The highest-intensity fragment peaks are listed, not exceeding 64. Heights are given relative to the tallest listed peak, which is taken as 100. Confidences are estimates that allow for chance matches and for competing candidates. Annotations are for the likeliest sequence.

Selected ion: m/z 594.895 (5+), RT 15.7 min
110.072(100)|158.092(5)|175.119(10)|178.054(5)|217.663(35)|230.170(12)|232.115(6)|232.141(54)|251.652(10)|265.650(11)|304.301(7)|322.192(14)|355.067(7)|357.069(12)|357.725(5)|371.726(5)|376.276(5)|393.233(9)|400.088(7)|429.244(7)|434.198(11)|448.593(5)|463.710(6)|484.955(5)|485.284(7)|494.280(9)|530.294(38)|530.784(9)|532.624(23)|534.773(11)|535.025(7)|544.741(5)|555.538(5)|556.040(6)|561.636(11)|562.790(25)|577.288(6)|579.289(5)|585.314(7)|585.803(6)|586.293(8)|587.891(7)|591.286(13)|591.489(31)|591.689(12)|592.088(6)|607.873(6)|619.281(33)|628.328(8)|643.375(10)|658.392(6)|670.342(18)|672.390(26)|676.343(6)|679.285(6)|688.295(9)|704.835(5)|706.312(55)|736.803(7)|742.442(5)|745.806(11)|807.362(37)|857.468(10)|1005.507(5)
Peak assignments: y1 at 175.119 | y2 at 232.141 | y4 at 434.198 | y6 at 619.281 | y7 at 706.312 | y8 at 807.362 | y11^2 at 544.741 | y14^2 at 688.295 | y15^2 at 745.806 | b1 at 393.233 | b2 at 530.294 | b2^2 at 265.650 | b3 at 643.375 | b3^2 at 322.192 | b4 at 742.442 | b4^2 at 371.726 | b5 at 857.468 | b5^2 at 429.244 | b6^2 at 607.873 | b7^2 at 672.390 | b7^3 at 448.593 | b8^3 at 494.280 | b9^3 at 532.624 | b10^3 at 561.636 | b11^3 at 585.314 | b12^3 at 628.328 | b14^3 at 676.343 | y1-NH3 at 158.092 | y9-H2O^2 at 463.710 | y14-H2O^2 at 679.285 | y15-H2O^2 at 736.803 | b14-NH3^2 at 1005.507 | precursor-H2O^5 at 591.286 | precursor-NH3^5 at 591.489 | immonium H at 110.072 | tag ion at 230.170 | precursor-NH3^5 iso1 at 591.689
Ranking:
1. (tmt)-YHLVDK(tmt)EHDSAEGSHTSGQSN(deam)GR, probability 0.99
Molecular formula: C118[13C]8H194N36[15N]2O45; Calculated mass: 2969.4269 Da; Intensity explained: 72%; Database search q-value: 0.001; Neutral mass: 2969.439 Da

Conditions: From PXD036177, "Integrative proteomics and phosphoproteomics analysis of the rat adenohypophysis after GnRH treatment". The origin of the sample is Rattus norvegicus. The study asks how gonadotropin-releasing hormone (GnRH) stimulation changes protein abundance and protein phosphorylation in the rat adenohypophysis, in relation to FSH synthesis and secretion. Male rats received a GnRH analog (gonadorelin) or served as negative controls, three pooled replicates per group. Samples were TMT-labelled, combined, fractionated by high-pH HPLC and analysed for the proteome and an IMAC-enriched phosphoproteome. Sample details: material: adenohypophysis; multiplexed conditions: negative control and GnRH (gonadorelin) treated. Enzymatic digestion was performed using trypsin. Acquisition: HCD on Q Exactive HF.